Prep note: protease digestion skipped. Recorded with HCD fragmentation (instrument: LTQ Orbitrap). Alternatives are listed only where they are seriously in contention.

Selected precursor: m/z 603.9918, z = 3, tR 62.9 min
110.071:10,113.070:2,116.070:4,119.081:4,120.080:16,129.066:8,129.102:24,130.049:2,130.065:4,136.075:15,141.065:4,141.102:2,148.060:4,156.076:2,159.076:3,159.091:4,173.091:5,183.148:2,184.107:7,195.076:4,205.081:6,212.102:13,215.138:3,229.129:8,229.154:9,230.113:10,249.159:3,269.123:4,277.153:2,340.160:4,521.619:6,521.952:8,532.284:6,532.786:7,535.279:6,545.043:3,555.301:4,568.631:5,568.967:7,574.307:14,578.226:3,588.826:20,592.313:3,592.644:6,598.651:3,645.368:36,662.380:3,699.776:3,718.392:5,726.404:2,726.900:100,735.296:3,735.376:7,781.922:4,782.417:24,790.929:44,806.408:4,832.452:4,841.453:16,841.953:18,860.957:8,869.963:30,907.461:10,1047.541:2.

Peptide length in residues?
It has 16 residues.

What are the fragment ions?
148.060,y1
205.081,y2
735.376,y6
806.408,y7
907.461,y8
532.284,y9^2
588.826,y10^2
645.368,y11^2
726.900,y12^2
790.929,y13^2
841.453,y14^2
869.963,y15^2
129.066,b2
230.113,b3
130.049,y1-H2O
718.392,y12-NH3^2
781.922,y13-H2O^2
782.417,y13-NH3^2
832.452,y14-H2O^2
860.957,y15-H2O^2
212.102,b3-H2O
340.160,b4-H2O
141.065,internal-GT-H2O
159.076,internal-GT
173.091,internal-TA
249.159,internal-YL-CO
277.153,internal-YL
120.080,imm F
136.075,imm Y
532.786,y9^2 iso1
841.953,y14^2 iso1

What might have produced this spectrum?
1) AGTQYLLRTANRLFGE (confidence 99%)

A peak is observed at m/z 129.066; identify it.
The peak at m/z 129.066 is assigned to b2, which represents the first 2 residues (AG), charge 1+.

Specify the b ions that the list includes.
b2 and b3.

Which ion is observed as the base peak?
The ion observed at m/z 726.900 is y12^2. It represents the last 12 residues (YLLRTANRLFGE), charge 2+.